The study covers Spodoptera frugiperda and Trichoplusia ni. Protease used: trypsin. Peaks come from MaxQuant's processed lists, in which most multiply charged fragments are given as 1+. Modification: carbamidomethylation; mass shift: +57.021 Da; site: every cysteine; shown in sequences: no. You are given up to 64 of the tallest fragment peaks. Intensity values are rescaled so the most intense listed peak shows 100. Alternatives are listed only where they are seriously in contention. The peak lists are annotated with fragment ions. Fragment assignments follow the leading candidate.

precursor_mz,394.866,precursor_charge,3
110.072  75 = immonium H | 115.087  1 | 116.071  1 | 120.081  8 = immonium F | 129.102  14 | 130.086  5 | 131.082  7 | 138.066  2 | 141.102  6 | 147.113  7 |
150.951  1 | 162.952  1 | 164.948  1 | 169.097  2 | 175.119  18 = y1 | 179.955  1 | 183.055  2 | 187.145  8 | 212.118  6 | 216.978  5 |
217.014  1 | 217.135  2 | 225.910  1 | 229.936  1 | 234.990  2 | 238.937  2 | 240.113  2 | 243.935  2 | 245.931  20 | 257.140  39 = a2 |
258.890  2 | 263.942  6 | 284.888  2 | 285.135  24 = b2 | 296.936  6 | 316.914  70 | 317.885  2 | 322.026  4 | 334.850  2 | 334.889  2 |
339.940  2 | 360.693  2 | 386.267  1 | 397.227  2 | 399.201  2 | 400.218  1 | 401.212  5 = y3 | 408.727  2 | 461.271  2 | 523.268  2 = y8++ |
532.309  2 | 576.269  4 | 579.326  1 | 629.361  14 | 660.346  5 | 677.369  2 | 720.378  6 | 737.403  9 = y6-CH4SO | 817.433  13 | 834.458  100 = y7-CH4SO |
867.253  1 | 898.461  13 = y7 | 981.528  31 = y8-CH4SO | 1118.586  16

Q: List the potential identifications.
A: {"HFPPM(+15.99)RPER": "95%"}

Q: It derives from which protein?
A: WD repeat domain phosphoinositide-interacting protein 2 isoform X1 (LOC118264771, A0A9R0CY20, Spodoptera frugiperda), residues 430 to 438.

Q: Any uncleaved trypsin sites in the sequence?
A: No, none.

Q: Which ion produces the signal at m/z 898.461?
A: m/z 898.461 is labelled y7, which refers to the last 7 residues (PPMRPER), charge 1+.

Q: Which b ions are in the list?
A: b2.